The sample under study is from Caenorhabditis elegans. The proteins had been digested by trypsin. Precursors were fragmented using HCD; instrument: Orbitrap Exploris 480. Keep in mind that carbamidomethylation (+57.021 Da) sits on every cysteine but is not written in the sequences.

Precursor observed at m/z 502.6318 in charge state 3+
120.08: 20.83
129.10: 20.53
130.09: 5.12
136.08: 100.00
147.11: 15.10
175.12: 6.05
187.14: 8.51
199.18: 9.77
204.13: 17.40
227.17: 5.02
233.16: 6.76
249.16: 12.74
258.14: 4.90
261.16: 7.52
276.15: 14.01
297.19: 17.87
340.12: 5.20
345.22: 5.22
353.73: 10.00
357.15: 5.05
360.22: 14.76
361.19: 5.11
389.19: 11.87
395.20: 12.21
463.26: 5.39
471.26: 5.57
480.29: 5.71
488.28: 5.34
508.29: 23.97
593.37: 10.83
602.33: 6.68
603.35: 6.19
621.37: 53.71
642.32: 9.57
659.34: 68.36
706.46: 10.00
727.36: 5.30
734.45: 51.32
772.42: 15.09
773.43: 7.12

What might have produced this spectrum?
- LGSHLLLIGNQGVGK	0.99

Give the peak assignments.
mz,ion
147.11,y1
204.13,y2
360.22,y4
488.28,y5
659.34,y7
772.42,y8
258.14,b3
395.20,b4
508.29,b5
621.37,b6
734.45,b7
129.10,y1-H2O
130.09,y1-NH3
471.26,y5-NH3
642.32,y7-NH3
480.29,a5
593.37,a6
199.18,int LL-CO
227.17,int LL
357.15,int GNQG

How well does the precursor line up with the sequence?
From the calculated m/z, 502.6315, an error of +0.7 ppm follows.

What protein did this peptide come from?
VWFA domain-containing protein (vwa-8, Q19346), residues 716 to 730.

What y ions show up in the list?
y1, y2, y4, y5, y7 and y8.